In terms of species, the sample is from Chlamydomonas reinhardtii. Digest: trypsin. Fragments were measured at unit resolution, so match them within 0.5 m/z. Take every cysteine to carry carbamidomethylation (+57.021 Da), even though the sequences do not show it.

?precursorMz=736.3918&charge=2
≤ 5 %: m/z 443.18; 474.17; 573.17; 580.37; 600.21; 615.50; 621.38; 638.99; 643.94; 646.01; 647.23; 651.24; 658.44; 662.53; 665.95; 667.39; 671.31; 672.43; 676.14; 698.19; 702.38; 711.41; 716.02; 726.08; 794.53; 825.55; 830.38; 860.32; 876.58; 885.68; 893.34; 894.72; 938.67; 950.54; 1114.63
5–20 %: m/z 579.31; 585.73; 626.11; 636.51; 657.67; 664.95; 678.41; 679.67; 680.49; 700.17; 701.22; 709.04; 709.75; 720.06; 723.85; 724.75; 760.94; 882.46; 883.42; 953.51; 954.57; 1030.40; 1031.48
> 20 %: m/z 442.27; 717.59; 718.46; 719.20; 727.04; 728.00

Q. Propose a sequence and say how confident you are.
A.
1) ISGNFAGFVHPLGR, probability 99%

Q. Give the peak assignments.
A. 442.27 y4, 443.18 y4 13C, 573.17 b6-NH3, 579.31 y5, 580.37 y5 13C, 636.51 y12 2+, 678.41 y6, 727.04 parent-H2O 2+, 825.55 y7, 882.46 y8, 883.42 y8 13C, 893.34 b9, 953.51 y9, 954.57 y9 13C, 1030.40 b10, 1031.48 b10 13C

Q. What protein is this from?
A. G8 domain-containing protein (CHLRE_06g279700v5, A0A2K3DPJ3), residues 1547 to 1560.

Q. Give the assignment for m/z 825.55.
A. The ion observed at m/z 825.55 is y7. It represents the last 7 residues (FVHPLGR), charge 1+.

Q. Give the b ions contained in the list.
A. b9 and b10.